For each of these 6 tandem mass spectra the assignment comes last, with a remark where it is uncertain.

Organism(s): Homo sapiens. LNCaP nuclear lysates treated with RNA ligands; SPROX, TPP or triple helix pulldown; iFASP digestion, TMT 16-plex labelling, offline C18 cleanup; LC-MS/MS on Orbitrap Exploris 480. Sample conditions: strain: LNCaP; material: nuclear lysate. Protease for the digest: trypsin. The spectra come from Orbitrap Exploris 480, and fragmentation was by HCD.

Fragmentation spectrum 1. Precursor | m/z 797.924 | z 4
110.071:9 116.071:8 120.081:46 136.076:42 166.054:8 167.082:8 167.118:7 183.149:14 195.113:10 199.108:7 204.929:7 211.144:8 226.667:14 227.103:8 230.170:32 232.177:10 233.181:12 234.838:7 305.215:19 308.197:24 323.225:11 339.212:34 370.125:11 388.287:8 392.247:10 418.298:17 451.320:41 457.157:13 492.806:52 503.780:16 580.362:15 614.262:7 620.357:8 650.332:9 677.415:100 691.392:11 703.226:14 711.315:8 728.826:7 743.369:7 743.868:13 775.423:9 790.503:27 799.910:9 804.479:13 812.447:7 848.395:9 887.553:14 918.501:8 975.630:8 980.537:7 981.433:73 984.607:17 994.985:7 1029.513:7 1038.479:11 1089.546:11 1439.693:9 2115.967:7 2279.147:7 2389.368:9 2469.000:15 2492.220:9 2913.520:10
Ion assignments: y3 at 677.415 | b6 at 981.433 | y6²⁺ at 492.806 | imm F at 120.081 | imm Y at 136.076 | y1 at 451.320 | y3²⁺ at 339.212 | y4 at 790.503 | int. PPL at 308.197 | intact tag at 305.215 | y6 at 984.607 | y2 at 580.362 | int. PL-CO at 183.149 | y5 at 887.553 | b1 at 392.247 | int. PP at 195.113 | b5-H2O at 848.395 | b3 at 650.332 | int. PE at 227.103 | int. PL at 211.144 | int. PP-CO at 167.118 | int. TYK[+304.2071]D at 812.447 | int. PTYK[+304.2071]DA at 980.537 | b13²⁺ at 1029.513 | int. PT at 199.108
Likeliest peptide: [+304.2071]-SEEESDPPTYK[+304.2071]DAFPPLPEK[+304.2071]
Reliability: very high, 99%
Competing matches: nothing close
Molecular formula: C126[13C]21H225N25[15N]6O46
Stretches of unproven order: E4-D6, P7-A13

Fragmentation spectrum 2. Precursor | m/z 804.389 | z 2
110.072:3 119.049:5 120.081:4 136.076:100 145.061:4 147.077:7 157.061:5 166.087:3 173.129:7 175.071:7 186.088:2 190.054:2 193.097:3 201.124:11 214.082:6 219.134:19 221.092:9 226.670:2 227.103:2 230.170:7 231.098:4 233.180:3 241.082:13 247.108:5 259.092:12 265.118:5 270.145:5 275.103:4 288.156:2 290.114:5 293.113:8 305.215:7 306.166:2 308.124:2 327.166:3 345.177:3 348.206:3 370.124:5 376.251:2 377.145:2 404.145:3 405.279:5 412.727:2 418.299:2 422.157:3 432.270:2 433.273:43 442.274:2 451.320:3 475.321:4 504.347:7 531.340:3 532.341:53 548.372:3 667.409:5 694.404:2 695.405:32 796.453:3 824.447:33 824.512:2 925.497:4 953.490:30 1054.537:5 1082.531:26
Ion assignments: imm Y at 136.076 | b2 at 532.341 | b1 at 433.273 | b4 at 824.447 | b3 at 695.405 | b5 at 953.490 | b6 at 1082.531 | y2 at 219.134 | int. EE-H2O at 241.082 | int. EE at 259.092 | y2-H2O at 201.124 | int. YG at 221.092 | int. YE at 293.113 | a2 at 504.347 | intact tag at 305.215 | int. SS-CO at 147.077 | int. SS at 175.071 | a6 at 1054.537 | a1 at 405.279 | int. YGS-H2O at 290.114 | a3 at 667.409 | int. YE-CO at 265.118 | int. SS-H2O at 157.061 | int. EE-CO at 231.098 | int. YE-H2O at 275.103 | a5 at 925.497 | int. GS at 145.061 | a4 at 796.453 | y4-H2O at 345.177 | int. YG-CO at 193.097 | int. YEE-H2O at 404.145 | int. YEE at 422.157 | y3-H2O at 288.156 | y3 at 306.166 | int. YGS at 308.124
Likeliest peptide: [+304.2071]-QVYEEEYGSSL
Reliability: very high, 99%
Competing matches: nothing close
Molecular formula: C65[13C]7H107N13[15N]2O26
Stretches of unproven order: Y7-G8, S10-L11

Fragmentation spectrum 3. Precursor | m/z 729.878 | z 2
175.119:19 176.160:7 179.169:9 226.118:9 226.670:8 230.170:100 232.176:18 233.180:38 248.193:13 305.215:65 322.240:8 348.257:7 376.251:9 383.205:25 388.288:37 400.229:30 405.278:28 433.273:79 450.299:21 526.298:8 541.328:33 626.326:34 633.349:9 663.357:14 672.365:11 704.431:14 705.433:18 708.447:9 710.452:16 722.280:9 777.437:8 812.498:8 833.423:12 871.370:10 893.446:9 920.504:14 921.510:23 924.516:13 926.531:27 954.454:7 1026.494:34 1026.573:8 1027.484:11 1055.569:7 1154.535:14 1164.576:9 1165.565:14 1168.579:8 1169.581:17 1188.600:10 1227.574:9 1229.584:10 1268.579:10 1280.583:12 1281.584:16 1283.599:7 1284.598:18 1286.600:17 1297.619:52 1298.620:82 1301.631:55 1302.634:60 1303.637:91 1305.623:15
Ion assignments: intact tag at 305.215 | y5 at 626.326 | y3 at 400.229 | y3-NH3 at 383.205 | y1 at 175.119 | b6 at 833.423 | b1 at 376.251 | b4 at 633.349 | y9 at 954.454 | a1 at 348.257
Likeliest peptide: [+304.2071]-AEGAAEPEPQR
Reliability: moderate, 65%
Competing matches: nothing close

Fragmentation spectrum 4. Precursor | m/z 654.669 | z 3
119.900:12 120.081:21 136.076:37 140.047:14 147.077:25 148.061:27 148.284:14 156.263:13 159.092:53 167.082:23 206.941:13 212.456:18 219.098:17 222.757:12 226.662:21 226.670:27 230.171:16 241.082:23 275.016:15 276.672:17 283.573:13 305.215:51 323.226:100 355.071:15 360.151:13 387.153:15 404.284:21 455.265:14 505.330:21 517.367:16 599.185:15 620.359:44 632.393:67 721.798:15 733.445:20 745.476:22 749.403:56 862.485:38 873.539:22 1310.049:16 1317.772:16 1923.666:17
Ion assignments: b3 at 632.393 | imm W at 159.092 | intact tag at 305.215 | y1 at 148.061 | b4 at 745.476 | b5 at 873.539 | b1 at 404.284 | y2 at 219.098 | b2 at 517.367 | int. QEE at 387.153
Likeliest peptide: [+304.2071]-VLDIQEEEPSIWAE
Reliability: very high, 99%
Competing matches: nothing close
Molecular formula: C82[13C]7H137N17[15N]2O30
Stretches of unproven order: E6-W12

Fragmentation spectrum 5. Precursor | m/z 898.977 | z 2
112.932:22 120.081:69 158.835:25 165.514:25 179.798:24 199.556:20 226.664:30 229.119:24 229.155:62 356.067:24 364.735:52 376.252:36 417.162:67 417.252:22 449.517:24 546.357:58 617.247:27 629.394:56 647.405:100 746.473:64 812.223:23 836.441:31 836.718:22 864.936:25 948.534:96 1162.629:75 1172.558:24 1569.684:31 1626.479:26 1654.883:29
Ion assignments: b4 at 647.405 | b7 at 948.534 | b9 at 1162.629 | imm F at 120.081 | int. SDVD at 417.162 | b5 at 746.473 | b3 at 546.357 | b4-H2O at 629.394 | b1 at 376.252 | y2-NH3 at 229.119
Likeliest peptide: [+304.2071]-AGLTVSDVDIFEIN
Reliability: high, 90%
Competing matches: nothing close
Molecular formula: C74[13C]7H130N16[15N]2O27
Stretches of unproven order: G2-L3, S6-D7, V8-D9, I10-N14

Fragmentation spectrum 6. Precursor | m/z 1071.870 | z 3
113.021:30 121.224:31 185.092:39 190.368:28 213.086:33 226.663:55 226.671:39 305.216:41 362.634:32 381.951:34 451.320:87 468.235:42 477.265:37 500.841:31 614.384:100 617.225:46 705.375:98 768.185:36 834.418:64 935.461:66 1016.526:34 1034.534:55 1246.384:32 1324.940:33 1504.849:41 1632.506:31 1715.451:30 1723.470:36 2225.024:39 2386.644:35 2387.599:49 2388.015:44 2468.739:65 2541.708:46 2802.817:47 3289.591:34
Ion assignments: y2 at 614.384 | b4 at 705.375 | y1 at 451.320 | b6 at 935.461 | b5 at 834.418 | b7 at 1034.534 | intact tag at 305.216 | b2 at 477.265 | b7-H2O at 1016.526
Likeliest peptide: [+304.2071]-GDVEETVTTIEIDEETYEEIYK[+304.2071]
Reliability: high, 90%
Competing matches: nothing close
Molecular formula: C129[13C]14H223N25[15N]4O53
Stretches of unproven order: G1-D2, V3-E4, T8-I20